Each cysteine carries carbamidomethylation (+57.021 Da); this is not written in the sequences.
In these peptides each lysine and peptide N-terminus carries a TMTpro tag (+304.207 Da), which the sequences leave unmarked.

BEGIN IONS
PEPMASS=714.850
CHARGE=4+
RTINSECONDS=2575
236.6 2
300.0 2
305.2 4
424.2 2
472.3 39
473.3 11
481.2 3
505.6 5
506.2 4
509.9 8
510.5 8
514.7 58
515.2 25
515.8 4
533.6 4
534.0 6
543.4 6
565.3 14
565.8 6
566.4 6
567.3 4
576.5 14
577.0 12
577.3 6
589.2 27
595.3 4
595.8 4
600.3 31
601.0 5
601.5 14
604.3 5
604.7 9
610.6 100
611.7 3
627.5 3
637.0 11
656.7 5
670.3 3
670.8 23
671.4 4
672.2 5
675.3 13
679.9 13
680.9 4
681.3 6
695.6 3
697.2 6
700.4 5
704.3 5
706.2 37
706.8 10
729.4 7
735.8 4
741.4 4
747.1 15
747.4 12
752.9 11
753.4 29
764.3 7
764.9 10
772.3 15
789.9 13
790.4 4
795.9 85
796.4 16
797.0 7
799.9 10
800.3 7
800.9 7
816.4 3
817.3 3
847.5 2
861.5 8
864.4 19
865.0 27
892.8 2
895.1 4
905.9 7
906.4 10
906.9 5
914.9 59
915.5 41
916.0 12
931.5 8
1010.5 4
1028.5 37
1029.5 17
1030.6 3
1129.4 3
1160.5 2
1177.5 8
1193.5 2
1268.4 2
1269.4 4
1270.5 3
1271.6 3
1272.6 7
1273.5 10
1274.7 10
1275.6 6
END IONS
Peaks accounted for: y4+ = 472.3, y5+ = 543.4, y6+ = 600.3, y8+ = 816.4, y9+ = 931.5, y11++ = 565.3, b12++ = 764.9, b13++ = 799.9, b14++ = 864.4, b14+++ = 577.0, b15+++ = 610.6, b20+++ = 772.3, b21+++ = 795.9, b2-H2O+ = 481.2, a3+ = 627.5, b6++ or y10++ = 514.7, y19++ or b15++ = 914.9, y10+ or b6+ = 1028.5, y4+ M+1 = 473.3
Interpretation: HGRPFEAQDGAGAETPDSEGAPVTR
Confidence: 99%
Not ruled out: none found
Modifications: only the fixed ones | Theoretical neutral mass: 2855.3759 Da | Backbone bonds with an ion: 9 of 24 | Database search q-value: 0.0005 | Protein match: Tricorn protease homolog (KY5_2665c, A0A291Q885) | Residues: 531-555 | Organism: Streptomyces formicae

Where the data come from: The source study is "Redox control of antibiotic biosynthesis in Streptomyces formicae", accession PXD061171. The sample was sourced from Streptomyces formicae. Experimental condition: material: whole-cell biomass; medium: SFM agar; time: 5 days growth. Protein cleavage by trypsin. How were the spectra acquired? On Orbitrap Eclipse, using CID. The fragment scans are low resolution (about ±0.5 m/z).